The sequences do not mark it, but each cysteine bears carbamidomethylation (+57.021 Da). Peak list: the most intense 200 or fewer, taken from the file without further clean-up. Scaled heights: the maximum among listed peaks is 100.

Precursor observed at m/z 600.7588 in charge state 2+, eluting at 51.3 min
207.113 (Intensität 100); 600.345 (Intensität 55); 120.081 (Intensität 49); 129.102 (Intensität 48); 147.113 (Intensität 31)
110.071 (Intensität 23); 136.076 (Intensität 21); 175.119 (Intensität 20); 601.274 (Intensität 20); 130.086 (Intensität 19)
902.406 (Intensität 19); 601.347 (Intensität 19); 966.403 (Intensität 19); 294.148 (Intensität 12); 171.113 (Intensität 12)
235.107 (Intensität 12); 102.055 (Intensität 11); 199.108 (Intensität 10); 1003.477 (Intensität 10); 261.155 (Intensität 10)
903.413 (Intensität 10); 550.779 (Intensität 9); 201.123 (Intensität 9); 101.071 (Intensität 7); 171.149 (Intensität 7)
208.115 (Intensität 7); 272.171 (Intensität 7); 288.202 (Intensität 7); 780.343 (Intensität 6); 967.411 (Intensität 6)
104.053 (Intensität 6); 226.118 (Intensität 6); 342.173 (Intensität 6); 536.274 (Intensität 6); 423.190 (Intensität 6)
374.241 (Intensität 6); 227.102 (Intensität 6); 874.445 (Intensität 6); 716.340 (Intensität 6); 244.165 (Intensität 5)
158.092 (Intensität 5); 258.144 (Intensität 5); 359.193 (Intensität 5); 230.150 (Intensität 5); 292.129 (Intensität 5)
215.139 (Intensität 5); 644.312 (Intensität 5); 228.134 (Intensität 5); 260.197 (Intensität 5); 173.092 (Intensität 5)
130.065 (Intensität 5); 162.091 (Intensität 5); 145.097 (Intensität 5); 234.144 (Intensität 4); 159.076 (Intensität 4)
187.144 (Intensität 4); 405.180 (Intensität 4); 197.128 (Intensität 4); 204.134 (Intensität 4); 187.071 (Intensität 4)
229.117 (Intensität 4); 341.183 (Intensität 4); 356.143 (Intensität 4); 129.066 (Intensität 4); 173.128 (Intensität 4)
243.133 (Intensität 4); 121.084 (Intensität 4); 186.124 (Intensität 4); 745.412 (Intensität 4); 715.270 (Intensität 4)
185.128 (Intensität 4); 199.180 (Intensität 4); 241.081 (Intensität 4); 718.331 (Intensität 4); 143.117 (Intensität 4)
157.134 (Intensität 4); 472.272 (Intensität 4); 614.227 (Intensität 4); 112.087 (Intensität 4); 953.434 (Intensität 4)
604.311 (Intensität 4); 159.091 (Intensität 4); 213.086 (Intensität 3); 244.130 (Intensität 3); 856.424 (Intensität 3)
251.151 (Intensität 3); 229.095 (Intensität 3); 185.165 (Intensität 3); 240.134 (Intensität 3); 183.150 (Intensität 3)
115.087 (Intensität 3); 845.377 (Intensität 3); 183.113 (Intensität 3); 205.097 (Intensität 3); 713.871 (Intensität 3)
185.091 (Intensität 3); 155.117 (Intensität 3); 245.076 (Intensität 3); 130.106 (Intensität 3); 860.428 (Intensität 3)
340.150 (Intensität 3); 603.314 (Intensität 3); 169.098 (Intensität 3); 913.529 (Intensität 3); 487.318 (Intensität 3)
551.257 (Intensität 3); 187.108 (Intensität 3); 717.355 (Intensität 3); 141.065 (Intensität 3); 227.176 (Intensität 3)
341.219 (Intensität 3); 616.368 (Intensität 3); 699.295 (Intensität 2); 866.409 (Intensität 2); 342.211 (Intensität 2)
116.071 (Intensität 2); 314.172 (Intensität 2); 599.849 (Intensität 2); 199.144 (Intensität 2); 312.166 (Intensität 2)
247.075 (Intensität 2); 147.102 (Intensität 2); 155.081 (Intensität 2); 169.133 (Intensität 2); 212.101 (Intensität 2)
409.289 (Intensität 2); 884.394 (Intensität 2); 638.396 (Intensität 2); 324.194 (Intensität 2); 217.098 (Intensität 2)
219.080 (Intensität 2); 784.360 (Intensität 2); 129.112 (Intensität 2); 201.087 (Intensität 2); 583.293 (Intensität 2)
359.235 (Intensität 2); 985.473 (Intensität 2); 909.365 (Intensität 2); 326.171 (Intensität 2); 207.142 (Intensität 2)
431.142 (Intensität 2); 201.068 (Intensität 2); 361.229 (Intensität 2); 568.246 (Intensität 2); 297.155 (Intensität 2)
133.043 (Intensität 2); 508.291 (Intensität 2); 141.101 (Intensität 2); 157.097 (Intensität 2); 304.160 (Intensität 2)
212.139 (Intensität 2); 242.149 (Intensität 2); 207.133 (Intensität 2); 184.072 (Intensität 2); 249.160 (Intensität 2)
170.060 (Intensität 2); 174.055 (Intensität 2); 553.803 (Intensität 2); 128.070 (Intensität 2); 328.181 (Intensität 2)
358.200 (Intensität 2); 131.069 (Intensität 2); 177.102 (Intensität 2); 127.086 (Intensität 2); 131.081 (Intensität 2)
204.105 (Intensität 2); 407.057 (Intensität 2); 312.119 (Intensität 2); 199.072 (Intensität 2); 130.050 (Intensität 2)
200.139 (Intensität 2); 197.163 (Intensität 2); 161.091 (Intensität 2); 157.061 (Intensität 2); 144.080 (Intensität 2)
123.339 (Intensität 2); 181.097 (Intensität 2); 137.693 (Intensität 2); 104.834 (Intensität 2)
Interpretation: SFGEDEIEM[Oxidation]K
P(correct): 0.99
Molecular formula: C50H77N11O21S
Monoisotopic mass: 1199.5016 Da
Precursor error: +1.2 ppm
Intensity explained: 38%
Stretches of unproven order: S1-F2, D5-E6
Assigned peaks: imm. E = 102.055 | imm. M = 104.053 | imm. F = 120.081 | imm. F iso1 = 121.084 | y1-H2O = 129.102 | y1-NH3 = 130.086 | y1 = 147.113 | a2 = 207.113 | a2 iso1 = 208.115 | b2-H2O = 217.098 | y2-CH4SO = 230.150 | b2 = 235.107 | b3 = 292.129 | y2 = 294.148 | y3-CH4SO = 359.193 | y3-H2O = 405.180 | y3 = 423.190 | int GEDE = 431.142 | y4 = 536.274 | y6-CH4SO = 716.340 | y6 = 780.343 | y8-CH4SO = 902.406 | y8-CH4SO iso1 = 903.413 | y8 = 966.403 | y8 iso1 = 967.411

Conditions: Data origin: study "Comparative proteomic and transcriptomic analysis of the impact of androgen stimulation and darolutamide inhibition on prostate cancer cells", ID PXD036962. The sample under study is from Homo sapiens. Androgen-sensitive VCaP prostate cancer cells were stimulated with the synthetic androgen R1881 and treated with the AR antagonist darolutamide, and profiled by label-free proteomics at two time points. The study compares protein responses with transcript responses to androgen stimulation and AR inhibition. Sample details: strain: VCaP; material: prostate cancer cell line. The sample was digested using trypsin. Spectra from Q Exactive Plus, fragmentation method HCD.